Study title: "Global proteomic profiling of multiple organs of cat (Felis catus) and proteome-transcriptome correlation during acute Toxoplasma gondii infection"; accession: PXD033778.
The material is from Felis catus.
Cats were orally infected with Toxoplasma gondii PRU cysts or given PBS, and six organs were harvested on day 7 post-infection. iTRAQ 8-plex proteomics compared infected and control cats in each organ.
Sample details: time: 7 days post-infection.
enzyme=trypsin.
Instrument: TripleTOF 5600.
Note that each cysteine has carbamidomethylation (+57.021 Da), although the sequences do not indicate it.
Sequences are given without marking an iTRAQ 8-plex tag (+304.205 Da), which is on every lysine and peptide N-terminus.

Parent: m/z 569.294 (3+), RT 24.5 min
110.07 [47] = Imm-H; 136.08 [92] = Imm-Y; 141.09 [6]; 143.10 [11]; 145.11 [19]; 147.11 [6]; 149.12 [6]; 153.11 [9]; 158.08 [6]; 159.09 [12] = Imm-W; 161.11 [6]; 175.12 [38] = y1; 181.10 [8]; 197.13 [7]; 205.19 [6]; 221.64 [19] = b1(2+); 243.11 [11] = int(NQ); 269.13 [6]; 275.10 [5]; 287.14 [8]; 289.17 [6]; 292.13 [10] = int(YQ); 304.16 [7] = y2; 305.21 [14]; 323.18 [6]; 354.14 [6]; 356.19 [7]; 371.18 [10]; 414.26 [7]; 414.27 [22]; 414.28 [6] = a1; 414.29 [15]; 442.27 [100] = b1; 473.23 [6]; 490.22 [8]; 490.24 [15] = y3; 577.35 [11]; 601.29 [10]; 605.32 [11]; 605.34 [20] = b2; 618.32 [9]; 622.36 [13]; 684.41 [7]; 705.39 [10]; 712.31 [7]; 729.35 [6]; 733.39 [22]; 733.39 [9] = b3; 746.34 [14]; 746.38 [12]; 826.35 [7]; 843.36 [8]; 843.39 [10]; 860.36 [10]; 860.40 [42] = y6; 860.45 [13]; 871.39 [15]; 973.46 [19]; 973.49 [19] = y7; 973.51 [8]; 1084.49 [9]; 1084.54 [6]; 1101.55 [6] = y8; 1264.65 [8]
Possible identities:
#1 HYQINQQWER (firm, 99%)
Share of listed intensity explained: 50% | Bonds covered: 7 of 9 | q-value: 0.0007 | Species: Felis catus | Precursor neutral mass: 1704.860 Da | Stretches of unproven order: N5-Q7